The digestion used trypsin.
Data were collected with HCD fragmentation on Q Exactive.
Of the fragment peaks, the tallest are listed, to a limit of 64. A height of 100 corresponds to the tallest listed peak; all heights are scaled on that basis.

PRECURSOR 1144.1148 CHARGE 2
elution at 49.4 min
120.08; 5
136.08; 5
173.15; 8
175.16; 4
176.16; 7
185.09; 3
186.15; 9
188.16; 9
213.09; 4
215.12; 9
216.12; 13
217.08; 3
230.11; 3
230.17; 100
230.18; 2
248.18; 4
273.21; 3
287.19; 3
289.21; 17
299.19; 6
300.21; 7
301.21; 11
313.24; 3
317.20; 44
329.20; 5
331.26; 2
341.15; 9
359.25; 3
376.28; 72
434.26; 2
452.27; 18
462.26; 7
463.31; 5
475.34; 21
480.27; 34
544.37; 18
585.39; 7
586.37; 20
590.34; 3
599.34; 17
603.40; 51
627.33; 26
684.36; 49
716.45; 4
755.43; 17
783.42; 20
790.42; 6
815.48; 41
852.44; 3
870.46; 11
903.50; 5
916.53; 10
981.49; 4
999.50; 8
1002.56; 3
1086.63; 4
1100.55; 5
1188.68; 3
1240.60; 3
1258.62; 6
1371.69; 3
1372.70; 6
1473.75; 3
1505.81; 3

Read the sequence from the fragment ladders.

The precursor at m/z 1144.1148, charge 2+, has a neutral mass of 2286.215 Da.

y fragments, read from the C-terminus, starting with one water and one proton (19.018):
y1 376.28: +357.26 = K(+229.16)
y2 475.34: +99.06 = V
y3 603.40: +128.06 = Q
y5 815.48: +212.08 = maybe D + P; order not shown
y6 916.53: +101.05 = T
y8 1086.63: +170.10 = maybe A + V, or G + L/I; order not shown
Remainder from the last y ion to MH+: 1200.59 = a gap of unknown composition

b series, N-terminal end first, starting from the mass of a proton (1.007):
b1 317.20: +316.19 = S with the terminal +229.16
b2 480.27: +163.07 = Y
b3 627.33: +147.06 = F
b4 684.36: +57.03 = G
b5 783.42: +99.06 = V
b6 870.46: +87.04 = S
b7 999.50: +129.04 = E
b8 1100.55: +101.05 = T
b10 1258.62: +158.07 = maybe A + S, or G + T; order not shown
b11 1371.69: +113.07 = L/I

From b 1100.55, y 1086.63 and the neutral mass: 101.05 = T
From b 1258.62, y 1086.63 and the neutral mass: 57.02 = G

Putting the steps together: [TMT6plex]-SYFGVSETTGLT[212.08 Da]QVK[TMT6plex]. This is not a full sequence. L is written for L/I.

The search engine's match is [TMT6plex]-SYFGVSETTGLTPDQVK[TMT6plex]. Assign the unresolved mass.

- PD: calculated 212.080, observed 212.08
The peptide's calculated mass is 2286.215 Da.

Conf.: very high, 99%
Labelled peaks: {"tag ion": 230.17, "y1": 376.28, "y3": 603.40, "b4": 684.36, "b1": 317.20, "y5": 815.48, "b2": 480.27, "b3": 627.33, "y2": 475.34, "b5": 783.42, "y3-NH3": 586.37, "a2": 452.27, "a1": 289.21, "a3": 599.34, "a5": 755.43, "b6": 870.46, "y6": 916.53, "internal PDQ": 341.15, "b7": 999.50, "b2-H2O": 462.26, "y3-H2O": 585.39, "b10": 1258.62, "b8": 1100.55, "F immonium": 120.08, "Y immonium": 136.08, "y8": 1086.63, "internal PD": 213.09, "b7-H2O": 981.49, "internal PD-CO": 185.09, "b6-H2O": 852.44, "y1-NH3": 359.25, "b11": 1371.69, "b10-H2O": 1240.60, "internal SE": 217.08}